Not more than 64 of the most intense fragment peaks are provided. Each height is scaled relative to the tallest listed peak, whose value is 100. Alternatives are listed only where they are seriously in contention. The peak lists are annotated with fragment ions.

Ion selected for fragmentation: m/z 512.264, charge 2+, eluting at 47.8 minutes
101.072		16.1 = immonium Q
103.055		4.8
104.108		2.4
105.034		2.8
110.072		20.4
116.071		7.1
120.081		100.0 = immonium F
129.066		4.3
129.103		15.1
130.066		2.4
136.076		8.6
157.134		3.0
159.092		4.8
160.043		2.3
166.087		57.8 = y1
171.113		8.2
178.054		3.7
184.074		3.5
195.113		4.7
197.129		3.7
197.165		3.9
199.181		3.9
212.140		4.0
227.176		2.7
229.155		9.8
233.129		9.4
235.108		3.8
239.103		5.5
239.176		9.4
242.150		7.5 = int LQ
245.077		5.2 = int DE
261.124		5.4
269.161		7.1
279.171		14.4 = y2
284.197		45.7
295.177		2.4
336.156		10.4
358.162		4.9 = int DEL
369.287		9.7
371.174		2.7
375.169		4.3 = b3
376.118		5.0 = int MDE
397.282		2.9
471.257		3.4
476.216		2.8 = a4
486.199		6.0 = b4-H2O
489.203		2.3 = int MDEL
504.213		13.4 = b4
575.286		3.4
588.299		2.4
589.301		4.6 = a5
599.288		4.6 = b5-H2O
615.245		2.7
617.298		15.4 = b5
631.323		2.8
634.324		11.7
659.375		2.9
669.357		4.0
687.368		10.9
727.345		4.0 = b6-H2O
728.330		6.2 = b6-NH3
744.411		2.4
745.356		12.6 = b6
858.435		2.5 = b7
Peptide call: KMDELQLF (confidence 0.99)
PTMs: none
Chemical formula: C46H74N10O14S
Bond coverage: 5 of 7
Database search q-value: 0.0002
Neutral mass: 1022.513 Da
Residues the ladder does not order: K1-D3

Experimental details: The sample is from Macrostomum lignano. Experimental condition: strain: DV1; material: tail tissue; extract: deglycosylated. The digestion used Lys-N. MS/MS on Q Exactive, fragmentation by HCD.